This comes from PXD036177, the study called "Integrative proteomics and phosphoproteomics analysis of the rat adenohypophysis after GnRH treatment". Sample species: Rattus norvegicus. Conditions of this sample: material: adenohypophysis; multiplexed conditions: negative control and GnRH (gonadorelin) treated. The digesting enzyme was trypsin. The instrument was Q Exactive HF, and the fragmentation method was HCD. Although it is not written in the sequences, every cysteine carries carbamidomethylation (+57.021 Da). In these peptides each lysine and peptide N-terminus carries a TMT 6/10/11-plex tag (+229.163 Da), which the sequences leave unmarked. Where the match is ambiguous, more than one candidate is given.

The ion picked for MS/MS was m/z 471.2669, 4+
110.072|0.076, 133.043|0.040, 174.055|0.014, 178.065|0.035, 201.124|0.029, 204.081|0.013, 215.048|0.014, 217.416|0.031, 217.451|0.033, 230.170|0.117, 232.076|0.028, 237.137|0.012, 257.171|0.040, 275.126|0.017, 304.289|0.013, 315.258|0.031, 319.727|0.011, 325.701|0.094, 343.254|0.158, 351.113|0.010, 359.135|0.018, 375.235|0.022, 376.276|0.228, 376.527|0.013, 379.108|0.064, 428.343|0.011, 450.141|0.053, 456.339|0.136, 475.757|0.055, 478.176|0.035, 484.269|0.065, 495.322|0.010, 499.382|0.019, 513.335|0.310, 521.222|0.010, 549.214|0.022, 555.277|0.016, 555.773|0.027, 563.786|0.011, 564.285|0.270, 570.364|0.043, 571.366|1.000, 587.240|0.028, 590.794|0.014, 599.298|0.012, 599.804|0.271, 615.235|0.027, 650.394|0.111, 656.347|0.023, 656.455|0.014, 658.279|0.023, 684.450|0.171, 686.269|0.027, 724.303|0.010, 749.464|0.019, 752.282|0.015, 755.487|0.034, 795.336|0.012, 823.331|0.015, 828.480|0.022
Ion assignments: y1 +K (376.276), y2 +H (513.335), y2(2+) (257.171), y3 +H (650.394), y3(2+) (325.701), y4 +V (749.464), y4(2+) (375.235), y5(2+) +W[+31.9898] (484.269), y6(2+) +C (564.285), y6(3+) (376.527), y7(2+) +A (599.804), y8(2+) +I (656.347), b1 +L (343.254), b2 +L (456.339), b3 +D (571.366), b4 +I (684.450), b5 +A (755.487), y2-H2O (495.322), y5-NH3(2+) (475.757), y6-NH3(2+) (555.773), a1 (315.258), a2 (428.343), a4 (656.455), internal AC-CO (204.081), internal AC (232.076), internal VH (237.137), internal HH (275.126), internal CW[+31.9898]-CO (351.113), internal CW[+31.9898] (379.108), internal CW[+31.9898]V (478.176), internal ACW[+31.9898]V (549.214), internal CW[+31.9898]VH (615.235), imm. H (110.072), imm. C(cam) (133.043), intact tag (230.170)
Candidate sequences:
1. LLDIACW[+31.9898]VHHK (confidence 90%)
PTMs: dioxidation on W7 | Theoretical neutral mass: 1881.0337 Da | Precursor mass error: +2.6 ppm | Cleavages seen: 10 of 10 | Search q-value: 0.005 | From protein: Cathepsin D (Ctsd, P24268) | Residues: 112-122 | Organism: Rattus norvegicus | Neutral mass: 1881.038 Da | Order taken from the database: none